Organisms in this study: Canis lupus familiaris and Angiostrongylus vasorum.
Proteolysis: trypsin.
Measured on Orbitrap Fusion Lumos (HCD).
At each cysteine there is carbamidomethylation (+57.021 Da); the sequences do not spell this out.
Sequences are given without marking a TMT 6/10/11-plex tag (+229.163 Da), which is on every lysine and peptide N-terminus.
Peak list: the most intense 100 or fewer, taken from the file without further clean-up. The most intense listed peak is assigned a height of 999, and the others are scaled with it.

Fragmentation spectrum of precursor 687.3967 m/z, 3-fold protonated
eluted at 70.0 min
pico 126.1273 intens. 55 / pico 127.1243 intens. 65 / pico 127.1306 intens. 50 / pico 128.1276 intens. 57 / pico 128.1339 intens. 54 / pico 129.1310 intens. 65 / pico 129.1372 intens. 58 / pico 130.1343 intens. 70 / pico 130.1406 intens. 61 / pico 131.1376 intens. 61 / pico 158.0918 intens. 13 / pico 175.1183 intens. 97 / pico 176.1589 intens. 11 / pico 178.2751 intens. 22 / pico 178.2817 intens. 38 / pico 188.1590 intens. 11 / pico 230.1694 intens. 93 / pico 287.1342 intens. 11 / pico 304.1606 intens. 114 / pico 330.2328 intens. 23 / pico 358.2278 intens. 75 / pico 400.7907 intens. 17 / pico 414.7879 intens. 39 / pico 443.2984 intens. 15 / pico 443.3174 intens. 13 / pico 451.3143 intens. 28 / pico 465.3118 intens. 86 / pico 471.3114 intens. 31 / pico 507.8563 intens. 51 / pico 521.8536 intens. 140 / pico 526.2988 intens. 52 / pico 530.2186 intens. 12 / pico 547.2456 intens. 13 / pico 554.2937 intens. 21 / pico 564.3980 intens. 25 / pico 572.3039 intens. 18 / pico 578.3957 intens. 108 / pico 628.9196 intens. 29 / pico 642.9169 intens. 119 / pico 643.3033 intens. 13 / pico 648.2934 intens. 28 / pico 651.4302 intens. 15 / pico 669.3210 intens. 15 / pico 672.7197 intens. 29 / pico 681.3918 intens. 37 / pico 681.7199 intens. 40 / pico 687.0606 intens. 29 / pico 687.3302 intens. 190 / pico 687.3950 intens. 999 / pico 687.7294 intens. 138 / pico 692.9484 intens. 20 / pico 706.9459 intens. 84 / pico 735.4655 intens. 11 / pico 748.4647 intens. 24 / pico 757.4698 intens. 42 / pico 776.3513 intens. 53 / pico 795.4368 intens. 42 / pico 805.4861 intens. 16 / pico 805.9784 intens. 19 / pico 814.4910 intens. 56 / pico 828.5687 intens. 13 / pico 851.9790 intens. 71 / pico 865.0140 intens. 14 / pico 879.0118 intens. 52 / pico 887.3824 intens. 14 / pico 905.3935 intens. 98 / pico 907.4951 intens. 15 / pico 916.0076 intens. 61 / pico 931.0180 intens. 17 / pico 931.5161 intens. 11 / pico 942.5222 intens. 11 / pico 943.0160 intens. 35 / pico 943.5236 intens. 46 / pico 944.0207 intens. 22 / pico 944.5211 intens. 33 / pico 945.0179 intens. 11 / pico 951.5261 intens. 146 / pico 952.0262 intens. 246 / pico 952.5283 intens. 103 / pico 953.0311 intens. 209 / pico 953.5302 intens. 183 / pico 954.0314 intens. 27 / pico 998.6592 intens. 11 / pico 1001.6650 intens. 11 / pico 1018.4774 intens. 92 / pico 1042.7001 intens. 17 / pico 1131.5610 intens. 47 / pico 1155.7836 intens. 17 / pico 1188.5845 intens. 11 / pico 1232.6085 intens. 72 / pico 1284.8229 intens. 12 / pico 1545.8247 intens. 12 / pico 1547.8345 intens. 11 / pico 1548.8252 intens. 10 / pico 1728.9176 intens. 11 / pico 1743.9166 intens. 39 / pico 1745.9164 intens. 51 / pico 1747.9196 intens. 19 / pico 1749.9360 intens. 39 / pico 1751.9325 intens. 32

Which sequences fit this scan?
QIKTLIEQTNEER 99%

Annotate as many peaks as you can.
126.1273 [reporter], 127.1243 [reporter], 127.1306 [reporter], 128.1276 [reporter], 128.1339 [reporter], 129.1310 [reporter], 129.1372 [reporter], 130.1343 [reporter], 130.1406 [reporter], 131.1376 [reporter], 158.0918 [y1-NH3], 175.1183 [y1], 230.1694 [whole tag], 287.1342 [y2-NH3], 304.1606 [y2], 330.2328 [a1], 358.2278 [b1], 414.7879 [b3^2+], 443.3174 [a2], 465.3118 [b4^2+], 471.3114 [b2], 521.8536 [b5^2+], 530.2186 [y4-NH3], 547.2456 [y4], 578.3957 [b6^2+], 642.9169 [b7^2+], 648.2934 [y5], 681.3918 [parent-H2O^3+], 681.7199 [parent-H2O^3+ isotope], 687.3950 [parent^3+], 687.7294 [parent^3+ isotope], 706.9459 [b8^2+], 748.4647 [b9-H2O^2+], 757.4698 [b9^2+], 776.3513 [y6], 795.4368 [y11^2+], 805.4861 [b10-H2O^2+], 805.9784 [b10-NH3^2+], 814.4910 [b10^2+], 828.5687 [b3], 851.9790 [y12^2+], 879.0118 [b11^2+], 887.3824 [y7-H2O], 905.3935 [y7], 1018.4774 [y8], 1042.7001 [b5], 1131.5610 [y9], 1155.7836 [b6], 1232.6085 [y10], 1284.8229 [b7]

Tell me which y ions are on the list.
y1, y2, y4, y5, y6, y7, y8, y9, y10, y11 and y12.